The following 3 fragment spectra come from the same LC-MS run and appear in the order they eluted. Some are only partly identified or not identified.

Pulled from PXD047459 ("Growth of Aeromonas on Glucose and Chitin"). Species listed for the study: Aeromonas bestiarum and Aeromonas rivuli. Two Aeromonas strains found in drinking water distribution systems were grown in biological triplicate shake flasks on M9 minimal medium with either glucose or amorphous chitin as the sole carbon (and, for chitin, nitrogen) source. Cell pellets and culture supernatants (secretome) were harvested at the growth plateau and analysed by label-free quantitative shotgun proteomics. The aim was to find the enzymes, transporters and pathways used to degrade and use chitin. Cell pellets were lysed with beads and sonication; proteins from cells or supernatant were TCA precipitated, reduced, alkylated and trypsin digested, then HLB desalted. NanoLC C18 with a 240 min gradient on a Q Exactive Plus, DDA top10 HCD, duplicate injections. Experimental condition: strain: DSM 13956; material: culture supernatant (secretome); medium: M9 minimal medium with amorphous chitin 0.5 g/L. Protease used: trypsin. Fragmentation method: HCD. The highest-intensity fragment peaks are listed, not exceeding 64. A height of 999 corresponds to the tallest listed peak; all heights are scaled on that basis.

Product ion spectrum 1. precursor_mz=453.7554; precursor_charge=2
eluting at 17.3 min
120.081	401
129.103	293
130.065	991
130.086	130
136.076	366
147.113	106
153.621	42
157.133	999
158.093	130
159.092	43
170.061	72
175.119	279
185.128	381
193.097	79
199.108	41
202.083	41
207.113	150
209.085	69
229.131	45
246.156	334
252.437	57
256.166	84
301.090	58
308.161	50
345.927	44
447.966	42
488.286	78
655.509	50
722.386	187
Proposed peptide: ALAYIEAR (0.80)
Annotated peaks: immonium Y 136.076 | a2 157.133 | y1-NH3 158.093 | y1 175.119 | b2 185.128 | y2-NH3 229.131 | y2 246.156 | b3 256.166 | y4 488.286 | y6 722.386

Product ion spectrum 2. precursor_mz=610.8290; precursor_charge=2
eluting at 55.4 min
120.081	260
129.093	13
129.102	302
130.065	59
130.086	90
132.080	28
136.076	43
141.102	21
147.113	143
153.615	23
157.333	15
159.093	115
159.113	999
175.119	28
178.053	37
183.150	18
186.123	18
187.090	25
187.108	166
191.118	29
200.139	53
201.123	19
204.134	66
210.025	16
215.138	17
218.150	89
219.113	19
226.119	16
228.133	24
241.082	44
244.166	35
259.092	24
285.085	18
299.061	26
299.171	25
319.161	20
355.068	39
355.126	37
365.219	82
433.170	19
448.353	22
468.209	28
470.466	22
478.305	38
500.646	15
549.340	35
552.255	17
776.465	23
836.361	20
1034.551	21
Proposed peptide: SVEENLALFAK (0.98)
Modifications: none
Chemical formula: C55H89N13O18
Explained intensity: 74%
Cleavages seen: 7 of 10
Annotated peaks: immonium F 120.081 | y1-H2O 129.102 | y1-NH3 130.086 | y1 147.113 | a2 159.113 | b2 187.108 | internal-FA-CO 191.118 | y2-H2O 200.139 | y2-NH3 201.123 | y2 218.150 | internal-FA 219.113 | internal-NL 228.133 | internal-EE-H2O 241.082 | internal-EE 259.092 | internal-NLA 299.171 | y3 365.219 | y4 478.305 | y5 549.340 | y7 776.465 | y9 1034.551

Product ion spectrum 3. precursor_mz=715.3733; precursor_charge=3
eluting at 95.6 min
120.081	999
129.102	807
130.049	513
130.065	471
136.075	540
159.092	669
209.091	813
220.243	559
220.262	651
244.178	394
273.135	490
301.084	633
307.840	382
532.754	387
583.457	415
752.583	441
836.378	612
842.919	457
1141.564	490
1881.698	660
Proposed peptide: unidentified